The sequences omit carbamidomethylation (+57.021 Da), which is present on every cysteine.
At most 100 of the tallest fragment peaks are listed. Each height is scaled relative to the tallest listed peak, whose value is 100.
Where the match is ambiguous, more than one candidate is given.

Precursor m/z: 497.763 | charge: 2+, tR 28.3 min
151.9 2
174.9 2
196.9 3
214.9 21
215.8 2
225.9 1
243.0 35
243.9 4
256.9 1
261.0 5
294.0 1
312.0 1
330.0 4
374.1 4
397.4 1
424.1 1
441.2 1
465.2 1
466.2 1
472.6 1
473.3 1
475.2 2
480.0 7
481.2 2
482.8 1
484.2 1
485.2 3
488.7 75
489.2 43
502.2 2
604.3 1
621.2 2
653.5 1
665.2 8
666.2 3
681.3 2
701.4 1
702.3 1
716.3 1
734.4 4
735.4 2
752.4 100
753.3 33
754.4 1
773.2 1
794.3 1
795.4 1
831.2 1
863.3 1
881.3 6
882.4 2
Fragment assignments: 214.9 (a2), 243.0 (b2), 261.0 (y3), 330.0 (b3), 374.1 (y4), 475.2 (b4-H2O), 485.2 (y5-NH3), 488.7 (precursor-H2O^2+), 665.2 (y6), 666.2 (y6 M+1), 752.4 (y7), 753.3 (y7 M+1), 881.3 (y8), 882.4 (y8 M+1)
Sequence: LESYQLGGK - high
Formula: C44H71N11O15
Calculated monoisotopic mass: 993.5131 Da
Matched intensity: 74%
Bonds covered: 5 of 8
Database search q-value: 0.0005
Order taken from the database: Y4-Q5, G7-K9

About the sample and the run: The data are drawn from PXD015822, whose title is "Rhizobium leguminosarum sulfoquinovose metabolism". Organism: Rhizobium cf. leguminosarum. Experimental condition: material: whole cell lysate; treatment: sulfoquinovose. Digestion was done with trypsin. Fragmentation was carried out by CID, with LTQ Orbitrap Elite as the instrument. Fragment masses are of low resolution, good to about 0.5 m/z.